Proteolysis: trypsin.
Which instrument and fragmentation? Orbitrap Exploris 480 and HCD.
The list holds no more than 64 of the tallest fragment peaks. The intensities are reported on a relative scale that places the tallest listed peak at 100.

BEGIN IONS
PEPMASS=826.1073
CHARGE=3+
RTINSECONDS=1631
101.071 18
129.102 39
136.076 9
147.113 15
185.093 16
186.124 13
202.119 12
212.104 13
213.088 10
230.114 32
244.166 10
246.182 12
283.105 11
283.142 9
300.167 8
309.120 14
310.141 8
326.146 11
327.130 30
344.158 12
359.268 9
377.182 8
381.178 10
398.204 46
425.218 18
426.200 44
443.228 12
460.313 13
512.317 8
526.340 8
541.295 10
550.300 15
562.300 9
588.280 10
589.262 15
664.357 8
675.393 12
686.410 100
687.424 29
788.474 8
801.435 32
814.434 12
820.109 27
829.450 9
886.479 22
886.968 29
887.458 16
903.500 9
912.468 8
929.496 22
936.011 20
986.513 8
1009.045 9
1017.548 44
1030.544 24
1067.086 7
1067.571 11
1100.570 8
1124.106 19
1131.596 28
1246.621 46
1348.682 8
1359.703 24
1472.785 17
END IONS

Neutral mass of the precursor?
That works out to 2475.300 Da: (m/z − 1.00728) × 3.

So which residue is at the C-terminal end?
Residue: lysine (K).

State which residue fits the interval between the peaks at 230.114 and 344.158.
The two peaks differ by 114.044; this matches asparagine (N), residue mass 114.043.

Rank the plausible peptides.
- QTNVYVNGKLIDTTQDPETLVK (secure)

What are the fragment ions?
101.071 a1, 129.102 y1-H2O, 136.076 Y immonium, 147.113 y1, 186.124 int(GK), 202.119 a2, 212.104 b2-H2O, 213.088 b2-NH3, 230.114 b2, 246.182 y2, 300.167 int(NGK), 326.146 b3-H2O, 327.130 b3-NH3, 344.158 b3, 359.268 y3, 377.182 int(NVY), 425.218 b4-H2O, 426.200 b4-NH3, 443.228 b4, 460.313 y4, 550.300 b10-H2O++, 588.280 b5-H2O, 589.262 b5-NH3, 664.357 b12-H2O++, 686.410 y6, 801.435 y7, 820.109 prec-H2O+++, 829.450 y15++, 886.479 y16++, 912.468 y8-NH3, 929.496 y8, 936.011 y17++, 986.513 b9-H2O, 1017.548 y18++, 1030.544 y9, 1067.086 y19++, 1100.570 b10-NH3, 1124.106 y20++, 1131.596 y10, 1246.621 y11, 1359.703 y12, 1472.785 y13

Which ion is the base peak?
m/z: 686.410 | Ion: y6 | Description: the last 6 residues (PETLVK), charge 1+